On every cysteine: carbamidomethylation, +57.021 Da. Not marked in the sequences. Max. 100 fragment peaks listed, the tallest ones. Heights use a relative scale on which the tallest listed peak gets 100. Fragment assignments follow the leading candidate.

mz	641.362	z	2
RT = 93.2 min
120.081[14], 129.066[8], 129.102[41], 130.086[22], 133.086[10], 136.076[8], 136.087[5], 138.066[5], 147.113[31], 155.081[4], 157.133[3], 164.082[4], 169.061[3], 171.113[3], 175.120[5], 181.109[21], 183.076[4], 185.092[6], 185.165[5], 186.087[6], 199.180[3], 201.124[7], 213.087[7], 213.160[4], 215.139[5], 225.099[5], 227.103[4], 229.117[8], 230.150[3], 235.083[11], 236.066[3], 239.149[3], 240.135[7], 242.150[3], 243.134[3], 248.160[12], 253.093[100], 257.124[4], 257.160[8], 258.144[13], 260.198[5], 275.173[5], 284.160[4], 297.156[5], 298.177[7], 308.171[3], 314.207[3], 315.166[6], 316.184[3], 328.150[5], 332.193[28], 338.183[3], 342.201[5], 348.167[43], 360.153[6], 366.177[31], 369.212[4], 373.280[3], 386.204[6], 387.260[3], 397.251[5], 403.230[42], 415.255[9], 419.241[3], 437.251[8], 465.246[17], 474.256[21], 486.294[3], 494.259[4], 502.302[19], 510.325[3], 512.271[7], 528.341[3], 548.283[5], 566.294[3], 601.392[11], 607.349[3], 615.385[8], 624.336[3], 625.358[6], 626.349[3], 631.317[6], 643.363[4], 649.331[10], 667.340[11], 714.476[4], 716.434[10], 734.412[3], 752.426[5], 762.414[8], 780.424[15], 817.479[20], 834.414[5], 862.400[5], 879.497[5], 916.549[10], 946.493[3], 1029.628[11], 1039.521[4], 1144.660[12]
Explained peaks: y1+ at 147.11 | y2+ at 275.17 | y3+ at 332.19 | y4+ at 403.23 | y5+ at 502.30 | y6+ at 615.39 | y7+ at 716.43 | y8+ at 817.48 | y9+ at 916.55 | y10+ at 1029.63 | y11+ at 1144.66 | b2+ at 253.09 | b3+ at 366.18 | b4+ at 465.25 | b5+ at 566.29 | b6+ at 667.34 | b7+ at 780.42 | b8+ at 879.50 | y1-H2O+ at 129.10 | y1-NH3+ at 130.09 | y2-H2O+ at 257.16 | y2-NH3+ at 258.14 | y3-NH3+ at 315.17 | y4-NH3+ at 386.20 | b2-H2O+ at 235.08 | b3-H2O+ at 348.17 | b5-H2O+ at 548.28 | b6-H2O+ at 649.33 | b7-H2O+ at 762.41 | a2+ at 225.10 | a3+ at 338.18 | a4+ at 437.25 | a7+ at 752.43 | internal-AG at 129.07 | internal-VA at 171.11 | internal-LV-CO at 185.17 | internal-GQ at 186.09 | internal-VT at 201.12 | internal-LV at 213.16 | internal-TL at 215.14 | internal-DL at 229.12 | internal-AGQ at 257.12 | internal-TTL-H2O at 298.18 | internal-LVT at 314.21 | internal-TTL at 316.18 | internal-LVTT at 415.26
Proposed peptide: HDLVTTLVAGQK [99%]
Mods: none
Formula: C56H96N16O18
Backbone bonds with an ion: 11 of 11
Observed mass: 1280.709 Da
Order not shown by the fragments: none

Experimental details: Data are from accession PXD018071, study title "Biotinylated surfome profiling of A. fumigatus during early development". The analysed material came from Aspergillus fumigatus CEA10. The digesting enzyme was trypsin. MS/MS acquired on Q Exactive HF.